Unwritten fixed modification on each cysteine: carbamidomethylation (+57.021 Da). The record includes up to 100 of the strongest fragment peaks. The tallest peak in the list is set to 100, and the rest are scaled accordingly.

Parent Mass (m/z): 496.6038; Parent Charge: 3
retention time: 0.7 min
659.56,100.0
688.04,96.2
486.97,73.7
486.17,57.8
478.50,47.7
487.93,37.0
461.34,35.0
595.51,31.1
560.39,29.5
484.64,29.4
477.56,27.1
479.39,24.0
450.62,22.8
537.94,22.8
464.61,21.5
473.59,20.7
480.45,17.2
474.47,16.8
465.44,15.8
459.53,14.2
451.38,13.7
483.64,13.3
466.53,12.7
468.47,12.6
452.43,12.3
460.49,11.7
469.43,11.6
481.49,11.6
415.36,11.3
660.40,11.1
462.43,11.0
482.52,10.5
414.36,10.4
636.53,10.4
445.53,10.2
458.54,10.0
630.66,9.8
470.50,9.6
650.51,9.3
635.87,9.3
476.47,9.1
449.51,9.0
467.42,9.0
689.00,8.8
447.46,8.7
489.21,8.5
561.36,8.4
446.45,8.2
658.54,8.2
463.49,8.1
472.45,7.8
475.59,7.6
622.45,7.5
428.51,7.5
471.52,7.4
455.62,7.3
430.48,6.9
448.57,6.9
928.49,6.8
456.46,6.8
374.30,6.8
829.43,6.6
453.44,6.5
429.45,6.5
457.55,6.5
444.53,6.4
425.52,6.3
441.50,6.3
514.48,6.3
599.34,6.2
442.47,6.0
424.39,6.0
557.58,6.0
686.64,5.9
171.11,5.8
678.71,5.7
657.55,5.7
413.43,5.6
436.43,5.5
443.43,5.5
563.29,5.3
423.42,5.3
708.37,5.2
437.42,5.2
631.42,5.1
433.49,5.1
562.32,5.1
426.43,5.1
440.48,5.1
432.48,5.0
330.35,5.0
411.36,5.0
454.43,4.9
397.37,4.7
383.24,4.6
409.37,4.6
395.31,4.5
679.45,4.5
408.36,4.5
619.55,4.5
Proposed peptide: LGGADGKTEVVSIGGK
Confidence in the match: 0.99
PTMs: none | Monoisotopic mass: 1486.7991 Da | Error: -6.4 ppm | Matched intensity: 30% | Bond coverage: 9 of 15
Matched peaks: 659.56: y7 or y14++, 688.04: y15++, 461.34: y5, 595.51: y12++, 560.39: y6, 537.94: y11++, 415.36: b9++, 462.43: y5 13C, 414.36: b5, 445.53: y9++, 561.36: y6 13C, 928.49: b10, 374.30: y4, 829.43: b9, 599.34: b7, 171.11: b2

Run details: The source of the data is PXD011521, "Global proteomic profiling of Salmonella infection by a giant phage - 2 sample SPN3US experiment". Proteolysis: trypsin. Instrument used: LTQ Orbitrap Velos. Fragment m/z values are accurate only to about 0.5.